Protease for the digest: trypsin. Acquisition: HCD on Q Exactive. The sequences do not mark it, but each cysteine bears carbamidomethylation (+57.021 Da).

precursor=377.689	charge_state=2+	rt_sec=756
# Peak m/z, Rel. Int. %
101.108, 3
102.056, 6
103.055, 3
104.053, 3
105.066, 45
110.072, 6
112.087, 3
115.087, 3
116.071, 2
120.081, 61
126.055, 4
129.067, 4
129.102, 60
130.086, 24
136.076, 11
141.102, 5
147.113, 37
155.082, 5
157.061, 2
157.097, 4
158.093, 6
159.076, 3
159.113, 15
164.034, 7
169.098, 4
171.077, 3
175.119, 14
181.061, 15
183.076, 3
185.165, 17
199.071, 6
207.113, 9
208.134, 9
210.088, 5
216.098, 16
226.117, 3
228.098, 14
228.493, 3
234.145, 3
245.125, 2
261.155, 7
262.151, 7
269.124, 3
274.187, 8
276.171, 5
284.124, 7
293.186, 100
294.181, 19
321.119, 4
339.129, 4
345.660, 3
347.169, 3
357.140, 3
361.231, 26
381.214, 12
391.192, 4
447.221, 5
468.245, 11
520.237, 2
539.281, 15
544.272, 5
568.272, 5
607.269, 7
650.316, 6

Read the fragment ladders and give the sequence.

The precursor, m/z 377.689 with charge state 2+, has neutral mass 753.363 Da.

y series read C-terminus first; origin at water plus a proton (19.018):
y1 147.113: +128.095 = K
y2 294.181: +147.068 = F
y3 381.214: +87.033 = S
y4 468.245: +87.031 = S
y5 539.281: +71.036 = A
The gap from the last y ion to the whole peptide (MH+) is 215.09, which corresponds to a gap, perhaps N + T, or Q + S

Sequence with mass gaps: [215.09 Da]ASSFK.

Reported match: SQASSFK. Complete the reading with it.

The gap of 215.09 is SQ, calculated 215.091.
Whole peptide: calculated 753.366 Da, measured 753.363.

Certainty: very strong, 99%
Matched peaks: immonium F (120.081) | y1-H2O (129.102) | y1 (147.113) | y1-NH3 (130.086) | y2 (294.181) | b2 (216.098) | y5 (539.281) | y3 (381.214) | y4 (468.245) | y6-NH3 (650.316) | b2-NH3 (199.071) | y2-H2O (276.171) | b3-H2O (269.124) | b4-NH3 (357.140) | immonium K (101.108)